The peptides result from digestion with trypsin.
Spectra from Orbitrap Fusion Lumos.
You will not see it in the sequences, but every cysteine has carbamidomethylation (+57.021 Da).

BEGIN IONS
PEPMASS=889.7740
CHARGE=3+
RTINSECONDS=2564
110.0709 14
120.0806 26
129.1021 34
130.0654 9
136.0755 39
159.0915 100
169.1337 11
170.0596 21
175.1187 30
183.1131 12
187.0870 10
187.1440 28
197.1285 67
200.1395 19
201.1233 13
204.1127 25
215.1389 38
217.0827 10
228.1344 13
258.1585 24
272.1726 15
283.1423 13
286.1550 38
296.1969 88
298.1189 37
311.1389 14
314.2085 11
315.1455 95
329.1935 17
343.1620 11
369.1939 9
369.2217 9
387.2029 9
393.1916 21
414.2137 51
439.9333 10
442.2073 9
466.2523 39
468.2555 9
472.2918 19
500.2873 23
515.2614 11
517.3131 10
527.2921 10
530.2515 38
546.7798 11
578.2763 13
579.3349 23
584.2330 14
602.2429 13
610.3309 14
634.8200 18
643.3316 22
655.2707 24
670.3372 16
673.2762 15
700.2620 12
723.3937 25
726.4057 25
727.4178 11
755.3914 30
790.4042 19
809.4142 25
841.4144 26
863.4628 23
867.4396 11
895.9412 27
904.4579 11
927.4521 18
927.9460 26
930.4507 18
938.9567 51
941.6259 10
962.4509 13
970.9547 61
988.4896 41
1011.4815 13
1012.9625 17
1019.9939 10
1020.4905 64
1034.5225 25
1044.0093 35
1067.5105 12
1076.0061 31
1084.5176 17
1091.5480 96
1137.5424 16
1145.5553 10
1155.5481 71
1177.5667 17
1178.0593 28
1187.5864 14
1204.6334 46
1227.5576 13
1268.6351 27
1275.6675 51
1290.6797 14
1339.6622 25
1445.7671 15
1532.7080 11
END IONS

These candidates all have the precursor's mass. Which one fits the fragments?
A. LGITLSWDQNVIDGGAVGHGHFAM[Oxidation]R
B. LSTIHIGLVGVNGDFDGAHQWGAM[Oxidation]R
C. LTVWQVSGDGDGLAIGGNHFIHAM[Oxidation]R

Choice C, LTVWQVSGDGDGLAIGGNHFIHAM[Oxidation]R. Series b and y, matched ions: 4 for A, 3 for B and 21 for C.

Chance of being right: 99%
Marked peaks: y1 +R (175.1187), y3 +AM[Oxidation] (393.1916), y4 +H (530.2515), y5 +I (643.3316), y6 +F (790.4042), y10 (1155.5481), y10^2 (578.2763), y11 +I (1268.6351), y11^2 (634.8200), y12 +A (1339.6622), y12^2 (670.3372), y14^2 +GL (755.3914), y16^2 +GD (841.4144), y19^2 +SGD (970.9547), y20^2 +V (1020.4905), y21^2 +Q (1084.5176), y22^2 +W (1177.5667), b2 +LT (215.1389), b3 +V (314.2085), b4 +W (500.2873), b6 +QV (727.4178), y2-CH4SO (258.1585), y3-CH4SO (329.1935), y4-CH4SO (466.2523), y5-CH4SO (579.3349), y6-CH4SO (726.4057), y7-CH4SO (863.4628), y9-CH4SO (1034.5225), y10-CH4SO (1091.5480), y11-CH4SO (1204.6334), y12-CH4SO (1275.6675), y14-CH4SO (1445.7671), y14-CH4SO^2 (723.3937), y16-CH4SO^2 (809.4142), y19-CH4SO^2 (938.9567), y19-NH3^2 (962.4509), y20-CH4SO^2 (988.4896), y20-H2O^2 (1011.4815), y21-NH3^2 (1076.0061), y22-CH4SO^2 (1145.5553), b2-H2O (197.1285), b3-H2O (296.1969), b5-H2O (610.3309), b19-H2O^2 (930.4507), a2 (187.1440), a4 (472.2918), int TV-H2O (183.1131), int QV-CO (200.1395), int TV (201.1233), int QV (228.1344), int VW (286.1550), int WQ (315.1455), int GDGL (343.1620), int TVW-H2O (369.1939), int TVW (387.2029), int VWQ (414.2137), int TVWQ (515.2614), imm(H) (110.0709), imm(F) (120.0806), imm(W) (159.0915), y22^2+i (1178.0593)